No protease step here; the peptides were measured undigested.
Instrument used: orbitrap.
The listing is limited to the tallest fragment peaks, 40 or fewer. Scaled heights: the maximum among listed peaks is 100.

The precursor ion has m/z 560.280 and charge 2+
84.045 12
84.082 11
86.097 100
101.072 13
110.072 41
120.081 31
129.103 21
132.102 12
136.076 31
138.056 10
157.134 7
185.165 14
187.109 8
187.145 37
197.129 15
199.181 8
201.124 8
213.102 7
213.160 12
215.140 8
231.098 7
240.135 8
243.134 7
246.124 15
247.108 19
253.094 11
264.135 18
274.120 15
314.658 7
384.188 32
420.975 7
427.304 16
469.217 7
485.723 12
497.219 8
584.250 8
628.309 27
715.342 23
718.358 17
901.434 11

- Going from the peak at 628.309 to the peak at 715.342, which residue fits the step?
  Gap 87.033: serine (S), residue mass 87.032.

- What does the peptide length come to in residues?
  The peptide is 9 residues long.

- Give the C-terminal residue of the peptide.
  L/I (leucine or isoleucine).

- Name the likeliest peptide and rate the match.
  QYISPFHDI [0.98]

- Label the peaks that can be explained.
  84.045 = imm Q-NH3, 86.097 = imm L/I, 101.072 = a1, 110.072 = imm H, 120.081 = imm F, 132.102 = y1, 136.076 = imm Y, 201.124 = internal-IS, 253.094 = internal-HD, 264.135 = a2, 274.120 = b2-H2O, 314.658 = y5^2+, 384.188 = y3, 469.217 = internal-SPFH, 485.723 = b8-H2O^2+, 628.309 = y5, 715.342 = y6, 718.358 = b6-H2O

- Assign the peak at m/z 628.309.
  The peak at m/z 628.309 comes from y5, that is, the last 5 residues (PFHDI), charge 1+.

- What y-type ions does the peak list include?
  y1, y3, y5 and y6.

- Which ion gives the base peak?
  The signal at m/z 86.097 is annotated imm L/I: the immonium ion of leucine or isoleucine.